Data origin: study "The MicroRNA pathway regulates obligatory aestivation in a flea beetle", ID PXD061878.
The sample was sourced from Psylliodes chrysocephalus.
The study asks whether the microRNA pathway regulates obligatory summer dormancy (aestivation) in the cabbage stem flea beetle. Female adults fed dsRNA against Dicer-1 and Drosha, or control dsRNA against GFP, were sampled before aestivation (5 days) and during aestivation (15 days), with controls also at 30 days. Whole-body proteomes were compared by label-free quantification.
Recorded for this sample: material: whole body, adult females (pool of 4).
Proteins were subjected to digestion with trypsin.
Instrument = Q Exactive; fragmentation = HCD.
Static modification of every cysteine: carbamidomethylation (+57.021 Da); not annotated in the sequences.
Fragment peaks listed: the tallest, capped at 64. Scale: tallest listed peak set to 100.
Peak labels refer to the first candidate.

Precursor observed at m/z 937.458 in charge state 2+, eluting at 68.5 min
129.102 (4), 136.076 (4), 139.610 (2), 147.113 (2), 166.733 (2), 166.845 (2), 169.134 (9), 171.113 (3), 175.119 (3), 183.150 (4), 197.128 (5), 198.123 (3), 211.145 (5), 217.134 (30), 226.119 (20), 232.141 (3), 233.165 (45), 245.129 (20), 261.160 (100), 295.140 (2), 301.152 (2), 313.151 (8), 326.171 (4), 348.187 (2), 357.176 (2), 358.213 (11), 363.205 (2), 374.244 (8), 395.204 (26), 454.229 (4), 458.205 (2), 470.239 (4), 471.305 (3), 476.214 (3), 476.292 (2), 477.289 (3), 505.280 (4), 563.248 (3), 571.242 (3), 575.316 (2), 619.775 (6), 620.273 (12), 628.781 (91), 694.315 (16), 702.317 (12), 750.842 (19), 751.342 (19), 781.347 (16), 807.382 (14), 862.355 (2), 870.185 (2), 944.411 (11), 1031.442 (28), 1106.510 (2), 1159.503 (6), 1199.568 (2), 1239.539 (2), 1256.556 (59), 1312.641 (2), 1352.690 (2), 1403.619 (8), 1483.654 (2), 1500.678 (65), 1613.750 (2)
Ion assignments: 175.119 -> y(1) +R; 232.141 -> y(2) +G; 395.204 -> y(3) +Y; 694.315 -> y(6) +PSD; 781.347 -> y(7) +S; 944.411 -> y(8) +Y; 1031.442 -> y(9) +S; 1159.503 -> y(10) +Q; 1256.556 -> y(11) +P; 628.781 -> y(11)^2; 1403.619 -> y(12) +F; 702.317 -> y(12)^2; 1500.678 -> y(13) +P; 750.842 -> y(13)^2; 1613.750 -> y(14) +I; 807.382 -> y(14)^2; 261.160 -> b(2) +IF; 374.244 -> b(3) +I; 1239.539 -> y(11)-NH3; 619.775 -> y(11)-H2O^2; 620.273 -> y(11)-NH3^2; 1483.654 -> y(13)-NH3; 233.165 -> a(2); 183.150 -> internal IP-CO; 198.123 -> internal PQ-CO; 211.145 -> internal IP; 217.134 -> internal PF-CO; 226.119 -> internal PQ; 245.129 -> internal PF; 295.140 -> internal PQS-H2O; 313.151 -> internal PQS; 358.213 -> internal FIP; 470.239 -> internal PFPQ; 476.214 -> internal PQSY; 505.280 -> internal FIPF; 563.248 -> internal PQSYS; 136.076 -> Imm-Y; 751.342 -> y(13)^2+i
Candidate peptides:
1. IFIPFPQSYSPSDYGR (0.99)
Molecular formula: C89H124N20O25; Calculated mass: 1872.9046 Da; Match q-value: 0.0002; Order not fixed by the main ion series: I1-F2, P11-D13